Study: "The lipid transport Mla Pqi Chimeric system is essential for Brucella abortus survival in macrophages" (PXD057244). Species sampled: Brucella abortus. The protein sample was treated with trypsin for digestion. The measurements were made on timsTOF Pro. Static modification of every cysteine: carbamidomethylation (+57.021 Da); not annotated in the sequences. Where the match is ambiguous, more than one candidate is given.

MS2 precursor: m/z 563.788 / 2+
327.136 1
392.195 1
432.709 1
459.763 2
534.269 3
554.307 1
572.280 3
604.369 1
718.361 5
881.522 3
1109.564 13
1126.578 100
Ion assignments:
m/z 572.280: y4
m/z 718.361: b6
m/z 392.195: y3-NH3
m/z 432.709: b7-NH3++
m/z 1126.578: precursor
Peptide: RAQAQYYAR
Estimated confidence: 90%
PTMs: none
Theoretical neutral mass: 1125.5679 Da
Backbone bonds with an ion: 2 of 8
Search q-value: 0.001
Taxon: Brucella abortus
Measured neutral mass: 1125.561 Da
Order taken from the database: R1-Q5, Y7-R9